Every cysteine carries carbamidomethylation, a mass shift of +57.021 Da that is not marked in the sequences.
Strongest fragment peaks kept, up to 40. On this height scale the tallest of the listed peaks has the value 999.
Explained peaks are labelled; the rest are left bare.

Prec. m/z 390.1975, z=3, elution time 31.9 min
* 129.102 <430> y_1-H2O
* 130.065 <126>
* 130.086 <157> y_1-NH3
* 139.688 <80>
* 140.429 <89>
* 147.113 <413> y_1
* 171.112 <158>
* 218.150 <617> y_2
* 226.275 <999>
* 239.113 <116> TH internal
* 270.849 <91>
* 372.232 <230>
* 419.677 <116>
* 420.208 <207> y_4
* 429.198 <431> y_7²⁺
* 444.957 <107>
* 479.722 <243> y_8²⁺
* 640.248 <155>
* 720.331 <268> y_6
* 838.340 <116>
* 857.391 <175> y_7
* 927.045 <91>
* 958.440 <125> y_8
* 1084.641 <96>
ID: LPTHNWSDAK (99%)
Modified residues: none
Chemical formula: C52H77N15O16
Monoisotopic mass: 1167.5673 Da
Error: +2.9 ppm
Explained intensity: 56%
Cleavages seen: 6 of 9
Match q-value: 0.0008
Precursor neutral mass: 1167.571 Da

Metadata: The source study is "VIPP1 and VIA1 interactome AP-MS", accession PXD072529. Species in the dataset: Synechocystis sp. PCC 6803 and Chlamydomonas reinhardtii. The sample: extract: co-immunoprecipitation eluate, in-gel trypsin digest. The protease here was trypsin. Peptide fragmentation: HCD.